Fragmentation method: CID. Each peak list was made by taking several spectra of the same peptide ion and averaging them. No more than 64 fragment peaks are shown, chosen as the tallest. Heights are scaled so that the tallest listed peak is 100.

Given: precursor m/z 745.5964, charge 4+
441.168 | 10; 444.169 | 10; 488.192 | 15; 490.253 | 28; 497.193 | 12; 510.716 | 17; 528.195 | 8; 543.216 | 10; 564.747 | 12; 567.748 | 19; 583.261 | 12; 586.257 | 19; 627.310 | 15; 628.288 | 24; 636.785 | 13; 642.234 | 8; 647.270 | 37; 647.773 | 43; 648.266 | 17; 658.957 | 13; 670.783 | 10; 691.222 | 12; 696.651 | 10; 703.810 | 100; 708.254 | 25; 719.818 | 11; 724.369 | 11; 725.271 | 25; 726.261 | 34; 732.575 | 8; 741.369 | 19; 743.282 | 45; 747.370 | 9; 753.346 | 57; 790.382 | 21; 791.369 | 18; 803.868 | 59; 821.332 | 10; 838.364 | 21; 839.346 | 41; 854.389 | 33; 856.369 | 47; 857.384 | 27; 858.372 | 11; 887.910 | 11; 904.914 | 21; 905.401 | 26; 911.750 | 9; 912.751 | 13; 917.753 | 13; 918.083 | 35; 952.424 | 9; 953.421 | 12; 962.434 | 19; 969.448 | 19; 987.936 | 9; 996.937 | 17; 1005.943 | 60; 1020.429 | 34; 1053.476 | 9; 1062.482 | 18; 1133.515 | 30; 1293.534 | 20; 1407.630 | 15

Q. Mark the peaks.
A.
ion	m/z
b5	441.168
y4	490.253
y8++	510.716
b6	528.195
y5	627.310
int. PDSNTL	628.288
b7	642.234
y10++	647.270
y10++ 13C	647.773
y10++ 13C2	648.266
y11++	703.810
b8-H2O	725.271
b8-NH3	726.261
b8	743.282
y12++	753.346
y6	790.382
y13++	803.868
b9-H2O	838.364
b9-NH3	839.346
y14++	854.389
b9	856.369
b9 13C	857.384
y15++	904.914
y7	905.401
y24+++	917.753
y24+++ 13C	918.083
b10-NH3	952.424
y16-H2O++	953.421
y16++	962.434
b10	969.448
y17-H2O++	996.937
y17++	1005.943
y8	1020.429
y18-H2O++	1053.476
y18++	1062.482
y9	1133.515
y10	1293.534

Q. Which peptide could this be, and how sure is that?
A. GGNPDSNTLISDTTTVIC[Carbamidomethyl]LDDYHSLDR (confidence 99%)

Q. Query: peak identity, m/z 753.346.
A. m/z 753.346, ion y12++, the last 12 residues (VICLDDYHSLDR), charge 2+.